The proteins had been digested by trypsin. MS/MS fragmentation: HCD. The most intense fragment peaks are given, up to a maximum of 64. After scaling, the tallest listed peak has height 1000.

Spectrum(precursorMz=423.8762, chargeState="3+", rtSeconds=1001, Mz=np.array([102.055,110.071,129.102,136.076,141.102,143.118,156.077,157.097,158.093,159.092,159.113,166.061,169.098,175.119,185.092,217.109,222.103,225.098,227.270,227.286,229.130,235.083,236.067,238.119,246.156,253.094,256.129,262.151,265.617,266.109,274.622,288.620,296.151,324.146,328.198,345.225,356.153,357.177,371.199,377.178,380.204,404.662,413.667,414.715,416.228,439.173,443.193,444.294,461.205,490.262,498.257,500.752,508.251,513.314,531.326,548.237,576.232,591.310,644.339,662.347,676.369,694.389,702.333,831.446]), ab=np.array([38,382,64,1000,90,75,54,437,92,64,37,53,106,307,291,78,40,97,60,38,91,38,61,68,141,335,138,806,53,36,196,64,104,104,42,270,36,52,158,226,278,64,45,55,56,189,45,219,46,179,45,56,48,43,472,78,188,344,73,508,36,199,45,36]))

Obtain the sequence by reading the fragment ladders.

Precursor m/z 423.8762, charge 3+, neutral mass 1268.607 Da.

y fragments, read from the C-terminus, starting with one water and one proton (19.018):
y1 175.119: +156.101 = R
y2 246.156: +71.037 = A
y3 345.225: +99.069 = V
y4 444.294: +99.069 = V
y5 531.326: +87.032 = S
y6 694.389: +163.063 = Y
y7 831.446: +137.057 = H
Interval from the last y ion to the full peptide (MH+): 438.17 = an open gap

Take a proton (1.007) as the start and read the b series from the N-terminus:
b2 253.094: +252.087 = possibly D + H
b3 439.173: +186.079 = W
b4 576.232: +137.059 = H

These steps get as far as {252.087}WHYSVVAR, leaving the gaps open.

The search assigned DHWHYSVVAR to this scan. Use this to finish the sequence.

DH accounts for the 252.087 gap (calc. 252.086).
The whole peptide comes to 1268.605 Da, against 1268.607 measured.

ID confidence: 99%
Ions assigned: {"y1": 175.12, "y2": 246.16, "y3": 345.23, "y4": 444.29, "y5": 531.33, "y6": 694.39, "y7": 831.45, "y7(2+)": 416.23, "b2": 253.09, "b3": 439.17, "b4": 576.23, "b4(2+)": 288.62, "b6(2+)": 413.67, "y1-17": 158.09, "y2-17": 229.13, "y3-17": 328.20, "y5-18": 513.31, "y8-17(2+)": 500.75, "b2-18": 235.08, "b6-18(2+)": 404.66, "a2": 225.10, "a4": 548.24, "internal HW-28": 296.15, "internal HW": 324.15, "internal HWH": 461.21, "immonium H": 110.07, "immonium Y": 136.08, "immonium W": 159.09}